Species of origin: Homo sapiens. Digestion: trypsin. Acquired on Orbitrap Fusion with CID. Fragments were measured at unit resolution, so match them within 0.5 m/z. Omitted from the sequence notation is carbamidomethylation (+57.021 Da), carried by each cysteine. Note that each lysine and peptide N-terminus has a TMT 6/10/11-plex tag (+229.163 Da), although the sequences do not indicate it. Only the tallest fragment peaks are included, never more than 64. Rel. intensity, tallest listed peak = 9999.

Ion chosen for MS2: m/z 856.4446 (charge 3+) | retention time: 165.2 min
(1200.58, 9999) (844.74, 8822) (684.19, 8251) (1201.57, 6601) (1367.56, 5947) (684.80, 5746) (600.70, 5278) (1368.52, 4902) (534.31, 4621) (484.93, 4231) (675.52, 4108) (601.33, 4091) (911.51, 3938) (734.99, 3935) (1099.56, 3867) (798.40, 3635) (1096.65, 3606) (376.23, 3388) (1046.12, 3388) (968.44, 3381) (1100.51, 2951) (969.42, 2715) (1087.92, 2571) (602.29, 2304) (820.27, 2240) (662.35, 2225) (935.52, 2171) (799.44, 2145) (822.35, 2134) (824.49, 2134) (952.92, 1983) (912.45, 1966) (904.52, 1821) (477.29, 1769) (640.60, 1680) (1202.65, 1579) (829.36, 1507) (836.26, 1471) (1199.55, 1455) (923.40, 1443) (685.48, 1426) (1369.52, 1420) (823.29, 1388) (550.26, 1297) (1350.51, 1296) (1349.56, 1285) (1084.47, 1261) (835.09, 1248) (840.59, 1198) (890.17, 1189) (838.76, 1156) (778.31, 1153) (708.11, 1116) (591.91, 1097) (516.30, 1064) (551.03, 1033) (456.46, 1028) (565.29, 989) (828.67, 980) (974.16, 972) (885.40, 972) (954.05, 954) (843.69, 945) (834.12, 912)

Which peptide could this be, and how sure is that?
LQMPVLGMTPADDFCQGTK
Confidence: 99%

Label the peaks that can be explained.
376.23  y_1
477.29  y_2
534.31  y_3
662.35  y_4
822.35  y_5
969.42  y_6
1084.47  y_7
1199.55  y_8
1367.56  y_10
684.19  y_10++
734.99  y_11++
829.36  y_13++
885.40  y_14++
798.40  b_5
911.51  b_6
968.44  b_7
1099.56  b_8
1200.58  b_9
600.70  b_9++
1046.12  b_17++
1096.65  b_18++
516.30  y_3-H2O
1349.56  y_10-H2O
1350.51  y_10-NH3
591.91  b_9-H2O++
799.44  b_5 isotope
823.29  y_5 isotope
912.45  b_6 isotope
1100.51  b_8 isotope
1201.57  b_9 isotope
1368.52  y_10 isotope

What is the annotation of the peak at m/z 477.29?
m/z 477.29 = y_2; the last 2 residues (TK), charge 1+.

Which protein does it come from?
Dihydropyrimidinase-related protein 4 (DPYSL4, O14531), residues 76 to 94.

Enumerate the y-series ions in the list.
y1, y2, y3, y4, y5, y6, y7, y8, y10, y11, y13 and y14.

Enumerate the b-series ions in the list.
b5, b6, b7, b8, b9, b17 and b18.